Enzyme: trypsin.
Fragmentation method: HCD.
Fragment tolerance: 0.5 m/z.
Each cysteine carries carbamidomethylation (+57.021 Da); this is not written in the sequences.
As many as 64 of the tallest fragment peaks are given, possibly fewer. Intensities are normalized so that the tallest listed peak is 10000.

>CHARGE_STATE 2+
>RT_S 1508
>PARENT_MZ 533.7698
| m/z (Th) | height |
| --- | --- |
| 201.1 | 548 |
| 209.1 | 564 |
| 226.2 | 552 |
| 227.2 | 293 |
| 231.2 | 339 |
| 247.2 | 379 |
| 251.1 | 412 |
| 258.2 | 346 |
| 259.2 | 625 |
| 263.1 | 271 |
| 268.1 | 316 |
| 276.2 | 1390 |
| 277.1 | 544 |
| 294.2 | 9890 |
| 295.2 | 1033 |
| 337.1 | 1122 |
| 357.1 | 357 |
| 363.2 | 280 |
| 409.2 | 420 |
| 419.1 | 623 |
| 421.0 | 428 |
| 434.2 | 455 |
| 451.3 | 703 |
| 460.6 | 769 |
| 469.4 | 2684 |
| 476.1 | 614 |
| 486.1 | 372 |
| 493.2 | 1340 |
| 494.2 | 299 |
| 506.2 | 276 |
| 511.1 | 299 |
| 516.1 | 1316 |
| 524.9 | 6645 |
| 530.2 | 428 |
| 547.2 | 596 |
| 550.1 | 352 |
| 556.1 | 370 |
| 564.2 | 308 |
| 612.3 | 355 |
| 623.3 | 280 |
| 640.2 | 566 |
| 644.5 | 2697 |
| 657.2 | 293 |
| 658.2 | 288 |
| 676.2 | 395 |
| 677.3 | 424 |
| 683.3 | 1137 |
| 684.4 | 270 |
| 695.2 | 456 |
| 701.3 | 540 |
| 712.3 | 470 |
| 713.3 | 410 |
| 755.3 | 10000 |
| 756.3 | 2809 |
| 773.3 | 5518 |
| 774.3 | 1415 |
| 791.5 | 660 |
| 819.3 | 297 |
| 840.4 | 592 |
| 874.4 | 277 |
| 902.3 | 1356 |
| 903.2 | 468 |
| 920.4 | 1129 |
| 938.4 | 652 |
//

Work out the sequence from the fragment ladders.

Precursor record: m/z 533.7698 | charge 2+ | neutral mass 1065.525 Da.

y series from the C-terminal end, starting value H2O + H+ (19.018):
y2 294.2: +275.2 = a gap consistent with C(+57.02) + D, or F + K/Q, or K/Q + M(+15.99)
y3 409.2: +115.0 = D
y5 712.3: +303.1 = a gap consistent with F + R, or M(+15.99) + R
y6 840.4: +128.1 = K/Q
Beyond the last y ion, up to the whole peptide (MH+): 226.1 = a gap consistent with E + P, or L/I + L/I

Here is the b series, read from the N-terminus and starting from a proton (1.007):
b? 511.1: +510.1 = a gap that this step does not resolve
b? 773.3: +262.2 = a gap consistent with D + F, or D + M(+15.99), or M + M, or V + Y
b? 920.4: +147.1 = F
Last b -> MH+ - H2O (whole peptide): 128.1 = K/Q

The complement of y 712.3 lies 155.9 from b 511.1: R
The complement of y 409.2 lies 147.2 from b 511.1: F

Result: <gap 226.1>(K/Q)RFDF(K/Q), incomplete where a mass is shown.

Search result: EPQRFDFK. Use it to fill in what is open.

The gap of 226.1 is EP, calculated 226.095.
Its calculated mass is 1065.524 Da, and the precursor gives 1065.525.

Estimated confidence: 99%
What each peak is: b_2-H2O at 209.1, y_2-H2O at 276.2, y_2 at 294.2, b_3-H2O at 337.1, y_3 at 409.2, y_7(2+) at 469.4, b_4-H2O at 493.2, b_4 at 511.1, precursor-H2O(2+) at 524.9, b_5-H2O at 640.2, y_5 at 712.3, b_6-H2O at 755.3, b_6 at 773.3, b_6 iso1 at 774.3, y_6 at 840.4, b_7-H2O at 902.3, b_7 at 920.4